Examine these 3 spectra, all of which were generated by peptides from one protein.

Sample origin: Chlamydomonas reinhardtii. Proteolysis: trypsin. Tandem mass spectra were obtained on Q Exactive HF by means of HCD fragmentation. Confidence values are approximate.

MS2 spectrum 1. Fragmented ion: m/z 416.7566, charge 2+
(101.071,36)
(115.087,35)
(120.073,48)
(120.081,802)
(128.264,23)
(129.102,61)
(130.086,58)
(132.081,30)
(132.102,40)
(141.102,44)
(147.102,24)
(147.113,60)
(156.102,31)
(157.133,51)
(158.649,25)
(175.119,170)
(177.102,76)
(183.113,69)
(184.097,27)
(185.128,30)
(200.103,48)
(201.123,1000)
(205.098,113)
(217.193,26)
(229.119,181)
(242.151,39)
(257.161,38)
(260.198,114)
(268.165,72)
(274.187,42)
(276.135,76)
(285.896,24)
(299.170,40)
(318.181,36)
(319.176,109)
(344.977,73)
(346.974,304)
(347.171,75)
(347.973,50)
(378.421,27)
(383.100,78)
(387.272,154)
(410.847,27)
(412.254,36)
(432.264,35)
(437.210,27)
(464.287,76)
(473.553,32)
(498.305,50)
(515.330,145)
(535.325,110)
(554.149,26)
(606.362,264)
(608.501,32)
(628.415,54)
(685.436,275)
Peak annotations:
m/z 175.119: y1
m/z 274.187: y2
m/z 387.272: y3
m/z 515.330: y4
m/z 628.415: y5
m/z 685.436: y6
m/z 205.098: b2
m/z 318.181: b3
m/z 257.161: y2-NH3
m/z 498.305: y4-NH3
m/z 177.102: a2
m/z 299.170: GLQ internal
m/z 412.254: GLQL internal
m/z 101.071: Q immonium
m/z 120.081: F immonium
Proposed peptides:
1. FGLQLVR	almost certain

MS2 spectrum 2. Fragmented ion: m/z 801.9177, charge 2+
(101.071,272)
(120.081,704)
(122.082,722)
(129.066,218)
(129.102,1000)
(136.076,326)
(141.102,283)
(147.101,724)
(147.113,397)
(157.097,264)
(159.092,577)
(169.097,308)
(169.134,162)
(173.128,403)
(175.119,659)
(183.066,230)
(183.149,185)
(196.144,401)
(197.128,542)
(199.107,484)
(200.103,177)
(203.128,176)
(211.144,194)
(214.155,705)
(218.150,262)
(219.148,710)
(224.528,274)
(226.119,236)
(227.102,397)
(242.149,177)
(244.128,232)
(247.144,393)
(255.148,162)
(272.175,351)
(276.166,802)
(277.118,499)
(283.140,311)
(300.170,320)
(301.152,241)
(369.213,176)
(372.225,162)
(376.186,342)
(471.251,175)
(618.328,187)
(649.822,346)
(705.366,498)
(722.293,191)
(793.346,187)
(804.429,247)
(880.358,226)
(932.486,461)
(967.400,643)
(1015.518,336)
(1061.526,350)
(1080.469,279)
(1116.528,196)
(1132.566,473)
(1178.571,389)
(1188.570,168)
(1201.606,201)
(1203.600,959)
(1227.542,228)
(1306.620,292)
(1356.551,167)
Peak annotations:
m/z 175.119: y1
m/z 618.328: y5
m/z 705.366: y6
m/z 804.429: y7
m/z 932.486: y8
m/z 1061.526: y9
m/z 1132.566: y10
m/z 1203.600: y11
m/z 157.097: b2
m/z 244.128: b3
m/z 301.152: b4
m/z 471.251: b6
m/z 226.119: b3-H2O
m/z 283.140: b4-H2O
m/z 129.102: a2
m/z 242.149: VAA internal
m/z 101.071: Q immonium
m/z 159.092: W immonium
Proposed peptides:
1. GVSGVAAEQVSGSLWR	almost certain
Likely co-fragmented peptide: VFEFLSSASDEDTR (2+), giving b2 247.144, y2 276.166, b3 376.186, y6 722.293, y8 880.358, y10 1080.469, y11 1227.542

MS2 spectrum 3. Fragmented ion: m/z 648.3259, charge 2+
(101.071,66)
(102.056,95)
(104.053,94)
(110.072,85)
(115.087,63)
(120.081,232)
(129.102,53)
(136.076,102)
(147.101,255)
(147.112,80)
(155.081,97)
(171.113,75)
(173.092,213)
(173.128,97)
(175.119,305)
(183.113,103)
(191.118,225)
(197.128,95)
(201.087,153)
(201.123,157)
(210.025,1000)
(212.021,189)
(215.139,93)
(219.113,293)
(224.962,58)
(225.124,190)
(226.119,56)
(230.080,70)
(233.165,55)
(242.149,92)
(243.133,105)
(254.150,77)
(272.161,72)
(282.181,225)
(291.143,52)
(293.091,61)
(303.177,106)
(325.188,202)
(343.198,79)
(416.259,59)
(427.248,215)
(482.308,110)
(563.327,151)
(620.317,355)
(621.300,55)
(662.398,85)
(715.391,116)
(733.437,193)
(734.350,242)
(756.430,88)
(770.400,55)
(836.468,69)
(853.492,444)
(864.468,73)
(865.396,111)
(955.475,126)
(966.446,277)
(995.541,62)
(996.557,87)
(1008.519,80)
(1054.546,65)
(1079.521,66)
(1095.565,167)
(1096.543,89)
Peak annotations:
m/z 175.119: y1
m/z 303.177: y2
m/z 416.259: y3
m/z 563.327: y4
m/z 662.398: y5
m/z 733.437: y6
m/z 864.468: y7
m/z 1008.519: y9
m/z 1095.565: y10
m/z 201.087: b2
m/z 173.092: a2
m/z 101.071: Q immonium
m/z 102.056: E immonium
m/z 104.053: M immonium
m/z 120.081: F immonium
Proposed peptides:
1. AESGSMAVFLQR	almost certain

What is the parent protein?
Cyclic nucleotide-binding domain-containing protein (CHLRE_02g093850v5, A0A2K3E1G8).